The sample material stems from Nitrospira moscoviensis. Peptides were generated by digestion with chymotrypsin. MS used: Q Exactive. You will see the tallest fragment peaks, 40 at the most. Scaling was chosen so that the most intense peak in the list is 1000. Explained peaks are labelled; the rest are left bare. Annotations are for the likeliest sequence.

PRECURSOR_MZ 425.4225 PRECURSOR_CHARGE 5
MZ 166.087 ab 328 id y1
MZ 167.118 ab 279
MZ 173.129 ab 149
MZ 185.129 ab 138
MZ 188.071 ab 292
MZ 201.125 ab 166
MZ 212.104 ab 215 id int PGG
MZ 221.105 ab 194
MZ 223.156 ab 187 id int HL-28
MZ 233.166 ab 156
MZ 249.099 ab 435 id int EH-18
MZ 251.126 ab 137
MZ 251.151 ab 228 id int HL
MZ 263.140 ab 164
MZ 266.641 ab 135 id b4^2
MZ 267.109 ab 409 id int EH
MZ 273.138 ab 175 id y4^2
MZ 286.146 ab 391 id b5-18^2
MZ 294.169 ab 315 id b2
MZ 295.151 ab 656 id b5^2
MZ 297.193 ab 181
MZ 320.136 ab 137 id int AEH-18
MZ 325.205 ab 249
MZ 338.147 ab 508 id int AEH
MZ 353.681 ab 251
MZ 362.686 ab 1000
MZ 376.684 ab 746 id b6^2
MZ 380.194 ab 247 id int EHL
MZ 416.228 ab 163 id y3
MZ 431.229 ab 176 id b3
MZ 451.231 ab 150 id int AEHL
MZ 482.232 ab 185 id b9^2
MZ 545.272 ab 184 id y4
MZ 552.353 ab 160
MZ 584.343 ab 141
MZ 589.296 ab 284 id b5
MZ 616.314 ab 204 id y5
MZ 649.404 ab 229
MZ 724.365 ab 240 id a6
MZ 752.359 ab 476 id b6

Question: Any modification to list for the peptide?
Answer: No, nothing to report.

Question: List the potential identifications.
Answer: {"RHHTGYPGGLKTTTAEHLF": "very high"}

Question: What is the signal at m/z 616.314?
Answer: mz=616.314; ion=y5; description=the last 5 residues (AEHLF), charge 1+